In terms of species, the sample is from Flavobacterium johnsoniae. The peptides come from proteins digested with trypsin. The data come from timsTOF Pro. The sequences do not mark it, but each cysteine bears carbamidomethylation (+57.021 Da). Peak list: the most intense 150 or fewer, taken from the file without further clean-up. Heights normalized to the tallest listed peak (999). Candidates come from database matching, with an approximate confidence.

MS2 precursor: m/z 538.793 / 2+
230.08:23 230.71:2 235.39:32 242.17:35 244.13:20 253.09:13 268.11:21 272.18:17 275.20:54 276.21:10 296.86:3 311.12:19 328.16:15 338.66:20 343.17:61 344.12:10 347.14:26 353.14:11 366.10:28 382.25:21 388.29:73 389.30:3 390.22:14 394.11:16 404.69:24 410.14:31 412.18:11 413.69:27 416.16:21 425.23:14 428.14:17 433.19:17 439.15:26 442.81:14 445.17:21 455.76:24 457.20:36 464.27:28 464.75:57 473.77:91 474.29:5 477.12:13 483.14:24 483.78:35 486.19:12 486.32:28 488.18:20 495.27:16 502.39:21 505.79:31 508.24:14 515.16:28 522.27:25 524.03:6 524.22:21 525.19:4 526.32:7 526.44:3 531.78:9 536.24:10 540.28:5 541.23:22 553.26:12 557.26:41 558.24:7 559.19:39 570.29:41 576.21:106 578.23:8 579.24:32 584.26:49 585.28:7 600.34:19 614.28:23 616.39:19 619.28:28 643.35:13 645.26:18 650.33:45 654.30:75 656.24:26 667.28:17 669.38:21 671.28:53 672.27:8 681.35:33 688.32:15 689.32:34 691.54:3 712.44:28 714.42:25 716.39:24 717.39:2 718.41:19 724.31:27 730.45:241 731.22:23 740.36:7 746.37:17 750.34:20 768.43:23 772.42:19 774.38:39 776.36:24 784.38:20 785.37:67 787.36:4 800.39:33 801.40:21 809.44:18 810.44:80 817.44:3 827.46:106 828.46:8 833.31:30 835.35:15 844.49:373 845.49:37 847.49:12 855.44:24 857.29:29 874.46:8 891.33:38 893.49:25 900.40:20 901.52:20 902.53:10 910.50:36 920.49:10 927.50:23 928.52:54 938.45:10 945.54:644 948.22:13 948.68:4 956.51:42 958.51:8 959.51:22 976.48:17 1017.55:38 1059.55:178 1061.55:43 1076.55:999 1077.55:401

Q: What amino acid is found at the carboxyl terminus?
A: Lysine, i.e. K.

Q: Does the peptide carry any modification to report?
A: None to report.

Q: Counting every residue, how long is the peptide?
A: Number of residues: 9.

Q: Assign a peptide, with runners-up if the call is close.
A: MTNNDILKK [almost certain, 99%]

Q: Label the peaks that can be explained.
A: 945.54: y8; 844.49: y7; 730.45: y6; 576.21: b5; 827.46: y7-NH3; 388.29: y3; 275.20: y2; 928.52: y8-NH3; 671.28: b6-H2O; 559.19: b5-NH3; 845.49: y7 M+1; 457.20: internal NNDI; 464.27: y8-H2O(2+); 712.44: y6-H2O; 347.14: b3; 784.38: b7-H2O; 344.12: internal NND; 672.27: b6-NH3; 389.30: y3 M+1

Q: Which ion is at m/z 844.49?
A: For m/z 844.49, the assignment is y7: the last 7 residues (NNDILKK), charge 1+.

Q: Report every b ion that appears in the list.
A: b3 and b5.

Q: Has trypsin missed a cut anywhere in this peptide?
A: 1 left uncut: after K8.

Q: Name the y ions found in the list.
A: y2, y3, y6, y7 and y8.